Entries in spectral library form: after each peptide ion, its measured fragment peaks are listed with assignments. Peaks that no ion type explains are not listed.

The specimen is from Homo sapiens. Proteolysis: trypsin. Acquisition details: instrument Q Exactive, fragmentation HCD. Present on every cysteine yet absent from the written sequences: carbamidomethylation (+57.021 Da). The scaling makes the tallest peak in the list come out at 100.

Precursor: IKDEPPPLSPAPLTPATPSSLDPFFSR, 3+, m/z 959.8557
	270.15(22.88) "int TPA"
	312.19(8.09) "int PLT"
	486.26(7.46) "b4"
	576.80(17.99) "y10^2"
	618.31(10.83) "y11-18^2"
	627.32(10.77) "y11^2"
	653.35(77.19) "y5"
	680.37(12.76) "b6"
	702.36(10.17) "y13-18^2"
	711.37(16.42) "y13^2"
	728.90(8.94) "b14^2"
	768.38(10.63) "y6"
	890.50(7.52) "b8"
	942.47(10.69) "y18-17^2"
	968.49(10.27) "y8"
	977.52(14.18) "b9"
	1055.50(9.63) "y9"
	1145.63(31.42) "b11"
	1152.59(100.00) "y10"
	1253.61(12.53) "y11"
	1324.63(11.01) "y12"
	1355.76(10.63) "b13"
	1421.73(62.85) "y13"
	1438.79(10.47) "b14-18"
	1456.78(32.75) "b14"
	1522.77(8.97) "y14"
	1725.94(7.39) "b17"
Chance of being right: 99%

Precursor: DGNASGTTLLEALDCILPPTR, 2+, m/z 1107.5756
	175.12(5.31) "y1"
	287.10(7.06) "b3"
	358.14(3.98) "b4"
	373.22(4.93) "y3"
	470.28(100.00) "y4"
	583.36(10.81) "y5"
	586.23(2.52) "b7-17"
	686.28(5.41) "b8-18"
	799.37(6.45) "b9-18"
	800.36(4.80) "b9-17"
	817.39(3.50) "b9"
	856.48(12.71) "y7"
	912.45(3.20) "b10-18"
	913.45(3.36) "b10-17"
	930.47(3.78) "b10"
	971.51(13.90) "y8"
	1041.51(3.69) "b11-18"
	1059.52(3.04) "b11"
	1084.59(13.15) "y9"
	1130.54(4.34) "b12"
	1155.64(21.55) "y10"
	1243.61(3.62) "b13"
	1266.65(3.20) "y11-18"
	1284.68(31.67) "y11"
	1397.74(30.76) "y12"
	1510.82(14.23) "y13"
	1611.87(13.11) "y14"
	1857.01(5.62) "y17"
Chance of being right: 99%

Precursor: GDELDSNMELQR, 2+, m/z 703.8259
	101.07(27.81) "imm Q"
	102.06(41.98) "imm E"
	104.05(12.61) "imm M"
	173.06(59.73) "b2"
	175.12(47.11) "y1"
	302.10(56.84) "b3"
	303.18(14.71) "y2"
	545.31(22.62) "y4"
	676.35(32.32) "y5"
	790.40(24.29) "y6"
	877.43(76.57) "y7"
	992.46(100.00) "y8"
Chance of being right: 99%